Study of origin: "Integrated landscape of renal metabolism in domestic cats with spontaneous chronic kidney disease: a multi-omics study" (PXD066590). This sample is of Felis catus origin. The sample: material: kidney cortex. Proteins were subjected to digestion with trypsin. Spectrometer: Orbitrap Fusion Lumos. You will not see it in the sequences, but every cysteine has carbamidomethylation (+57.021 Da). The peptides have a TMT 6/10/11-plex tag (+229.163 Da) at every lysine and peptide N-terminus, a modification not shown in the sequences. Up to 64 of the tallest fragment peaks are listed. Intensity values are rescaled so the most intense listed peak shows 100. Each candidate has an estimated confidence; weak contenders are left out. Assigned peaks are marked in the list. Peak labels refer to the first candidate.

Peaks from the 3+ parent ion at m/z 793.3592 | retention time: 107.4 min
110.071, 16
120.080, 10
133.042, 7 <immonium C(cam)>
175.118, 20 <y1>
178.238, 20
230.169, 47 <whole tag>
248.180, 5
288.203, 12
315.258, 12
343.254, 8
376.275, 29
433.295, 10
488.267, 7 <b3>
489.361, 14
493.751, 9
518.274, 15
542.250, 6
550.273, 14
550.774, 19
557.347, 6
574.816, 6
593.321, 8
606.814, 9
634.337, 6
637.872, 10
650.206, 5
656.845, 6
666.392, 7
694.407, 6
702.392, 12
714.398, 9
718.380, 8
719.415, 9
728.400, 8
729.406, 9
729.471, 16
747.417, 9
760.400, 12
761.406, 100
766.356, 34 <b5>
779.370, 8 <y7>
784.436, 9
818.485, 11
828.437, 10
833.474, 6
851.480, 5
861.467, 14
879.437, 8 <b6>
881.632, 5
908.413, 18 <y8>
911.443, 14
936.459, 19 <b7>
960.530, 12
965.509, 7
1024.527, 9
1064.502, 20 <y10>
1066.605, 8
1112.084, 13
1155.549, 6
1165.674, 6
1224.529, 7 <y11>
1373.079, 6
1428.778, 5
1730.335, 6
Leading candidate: NGSYDIGM(ox)ACGVESMSLADR [0.90]
Molecular formula: C93[13C]4H157N26[15N]O36S3
Monoisotopic mass: 2377.0551 Da
Precursor error: +0.3 ppm
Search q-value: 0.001
Neutral mass: 2377.056 Da
Residues whose order the peaks leave open: N1-S3, Y4-D5, M8-A9, G11-V12, S14-D19